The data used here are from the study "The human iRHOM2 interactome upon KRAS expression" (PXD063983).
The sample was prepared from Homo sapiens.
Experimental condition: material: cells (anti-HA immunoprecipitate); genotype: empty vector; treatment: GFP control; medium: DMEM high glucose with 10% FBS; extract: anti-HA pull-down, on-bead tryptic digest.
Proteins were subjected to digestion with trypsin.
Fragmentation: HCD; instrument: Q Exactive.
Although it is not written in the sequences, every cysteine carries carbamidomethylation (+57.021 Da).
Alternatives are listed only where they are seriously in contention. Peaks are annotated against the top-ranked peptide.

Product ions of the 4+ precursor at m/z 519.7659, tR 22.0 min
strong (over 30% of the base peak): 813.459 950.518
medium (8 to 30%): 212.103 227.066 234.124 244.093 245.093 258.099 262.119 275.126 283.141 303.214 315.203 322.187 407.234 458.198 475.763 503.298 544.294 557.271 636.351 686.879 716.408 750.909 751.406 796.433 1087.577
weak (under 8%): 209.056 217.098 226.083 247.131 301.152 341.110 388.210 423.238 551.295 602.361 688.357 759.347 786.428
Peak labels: 212.103: int. PN, 226.083: b2-H2O, 227.066: b2-NH3, 234.124: int. NF-CO, 244.093: b2, 247.131: int. HH-CO, 262.119: int. NF, 275.126: int. HH, 301.152: int. AGAT, 303.214: y2, 322.187: int. AIH, 341.110: b3-NH3, 388.210: int. IHH, 407.234: y7²⁺, 423.238: int. TAIH, 475.763: y8²⁺, 503.298: y4, 544.294: y9²⁺, 602.361: y5, 636.351: y11²⁺, 686.879: y12²⁺, 716.408: y6, 750.909: y14²⁺, 751.406: y14²⁺ isotope, 786.428: y15²⁺, 796.433: y7-NH3, 813.459: y7, 950.518: y8, 1087.577: y9
Top candidate: DQNFAGATAIHHPNVAEKR
Conf.: 99%
Elemental formula: C89H138N30O28 | Theoretical neutral mass: 2075.0297 Da | Intensity explained: 83% | Cleavages seen: 12 of 18 | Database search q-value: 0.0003